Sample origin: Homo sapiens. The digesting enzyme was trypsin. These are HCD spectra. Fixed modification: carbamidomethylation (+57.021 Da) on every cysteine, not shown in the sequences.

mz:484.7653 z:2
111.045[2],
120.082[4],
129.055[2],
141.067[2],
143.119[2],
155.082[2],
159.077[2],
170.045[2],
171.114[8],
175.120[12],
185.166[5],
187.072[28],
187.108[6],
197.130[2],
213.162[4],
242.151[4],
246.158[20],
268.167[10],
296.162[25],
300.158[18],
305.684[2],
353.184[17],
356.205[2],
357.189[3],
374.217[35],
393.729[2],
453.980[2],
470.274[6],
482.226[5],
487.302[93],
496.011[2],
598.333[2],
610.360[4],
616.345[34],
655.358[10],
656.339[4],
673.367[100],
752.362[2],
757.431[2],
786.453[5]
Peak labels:
| m/z | ion |
|---|---|
| 143.12 | internal-LG-CO |
| 155.08 | a2 |
| 159.08 | internal-GE-CO |
| 171.11 | internal-LG |
| 175.12 | y1 |
| 187.07 | internal-GE |
| 242.15 | internal-LQ |
| 246.16 | y2 |
| 268.17 | a3 |
| 296.16 | b3 |
| 300.16 | internal-LGE |
| 353.18 | b4 |
| 356.21 | y3-H2O |
| 357.19 | y3-NH3 |
| 374.22 | y3 |
| 393.73 | y7²⁺ |
| 470.27 | y4-NH3 |
| 482.23 | b5 |
| 487.30 | y4 |
| 598.33 | y5-H2O |
| 616.35 | y5 |
| 655.36 | y6-H2O |
| 656.34 | y6-NH3 |
| 673.37 | y6 |
| 786.45 | y7 |
First choice: (-17.03)-QALGELQAR [99%]
Elemental formula: C41H69N13O14
Matched intensity: 91%
Bond coverage: 7 of 8
From protein: FAD synthase (FLAD1, Q8NFF5)
Location: 469-477
Species: Homo sapiens
Order taken from the database: Q1-A2